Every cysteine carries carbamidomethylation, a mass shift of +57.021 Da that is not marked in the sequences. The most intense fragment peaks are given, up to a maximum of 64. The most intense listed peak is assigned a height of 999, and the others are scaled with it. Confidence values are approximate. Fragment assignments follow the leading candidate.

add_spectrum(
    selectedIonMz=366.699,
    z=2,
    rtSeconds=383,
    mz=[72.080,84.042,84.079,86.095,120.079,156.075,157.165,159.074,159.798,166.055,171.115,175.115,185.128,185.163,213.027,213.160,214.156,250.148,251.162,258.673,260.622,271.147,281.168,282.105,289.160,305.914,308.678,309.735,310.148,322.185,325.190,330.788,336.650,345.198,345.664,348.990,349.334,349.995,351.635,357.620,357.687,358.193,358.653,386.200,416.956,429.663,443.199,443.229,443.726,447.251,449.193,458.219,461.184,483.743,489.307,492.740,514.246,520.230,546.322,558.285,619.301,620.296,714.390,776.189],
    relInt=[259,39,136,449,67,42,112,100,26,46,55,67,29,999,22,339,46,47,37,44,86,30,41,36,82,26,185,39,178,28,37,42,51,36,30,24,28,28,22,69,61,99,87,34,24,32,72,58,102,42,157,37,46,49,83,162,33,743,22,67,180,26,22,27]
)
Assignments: 289.160 [y3], 449.193 [y4], 520.230 [y5], 260.622 [y5^2+], 619.301 [y6], 310.148 [y6^2+], 213.160 [b2], 185.163 [a2], 357.687 [precursor-H2O^2+], 72.080 [imm(V)], 86.095 [imm(L/I)]
Putative peptide: LVACGGR - medium
Precursor neutral mass: 731.383 Da

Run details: Species: Morus alba. Experimental condition: material: suspension culture cells; extract: total protein, phenol extraction, tryptic digest. The protein sample was treated with trypsin for digestion. Spectra were recorded on 6550 iFunnel Q-TOF LC/MS using CID fragmentation.